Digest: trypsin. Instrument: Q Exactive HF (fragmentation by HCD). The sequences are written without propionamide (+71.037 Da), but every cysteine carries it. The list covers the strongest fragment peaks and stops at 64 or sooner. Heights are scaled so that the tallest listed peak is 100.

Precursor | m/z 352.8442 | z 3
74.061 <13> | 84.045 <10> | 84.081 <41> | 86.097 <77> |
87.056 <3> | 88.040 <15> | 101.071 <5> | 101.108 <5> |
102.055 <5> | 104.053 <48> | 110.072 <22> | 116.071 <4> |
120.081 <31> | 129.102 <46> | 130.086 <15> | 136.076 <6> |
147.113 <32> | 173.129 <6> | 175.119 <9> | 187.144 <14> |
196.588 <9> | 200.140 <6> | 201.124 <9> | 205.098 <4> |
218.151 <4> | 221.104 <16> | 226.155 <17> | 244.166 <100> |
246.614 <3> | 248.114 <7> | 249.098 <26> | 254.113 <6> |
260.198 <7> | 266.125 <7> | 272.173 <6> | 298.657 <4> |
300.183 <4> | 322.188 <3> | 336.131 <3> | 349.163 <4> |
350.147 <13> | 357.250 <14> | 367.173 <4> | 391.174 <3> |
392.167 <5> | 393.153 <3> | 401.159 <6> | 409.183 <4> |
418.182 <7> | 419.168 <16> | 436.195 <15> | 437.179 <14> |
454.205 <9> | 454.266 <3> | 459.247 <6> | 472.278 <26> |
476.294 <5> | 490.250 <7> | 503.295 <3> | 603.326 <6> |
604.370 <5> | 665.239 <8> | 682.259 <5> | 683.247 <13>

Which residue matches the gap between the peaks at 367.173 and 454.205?
The residue mass of serine (S) is 87.032, which matches the gap of 87.032.

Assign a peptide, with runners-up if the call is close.
- QHTSMDLPK, probability 0.99

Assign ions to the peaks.
- 147.113: y1
- 74.061: y1++
- 244.166: y2
- 357.250: y3
- 472.278: y4
- 266.125: b2
- 367.173: b3
- 454.205: b4
- 129.102: y1-H2O
- 130.086: y1-NH3
- 226.155: y2-H2O
- 454.266: y4-H2O
- 248.114: b2-H2O
- 249.098: b2-NH3
- 349.163: b3-H2O
- 350.147: b3-NH3
- 436.195: b4-H2O
- 437.179: b4-NH3
- 682.259: b6-H2O
- 683.247: b6-NH3
- 101.071: a1
- 84.045: imm. Q-NH3
- 84.081: imm. K-NH3
- 86.097: imm. L/I
- 88.040: imm. D
- 101.108: imm. K
- 104.053: imm. M
- 110.072: imm. H

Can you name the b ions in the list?
b2, b3 and b4.

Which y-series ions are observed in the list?
y1, y2, y3 and y4.

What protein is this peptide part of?
RNA-binding protein 10 (RBM10, P98175), residues 707 to 715.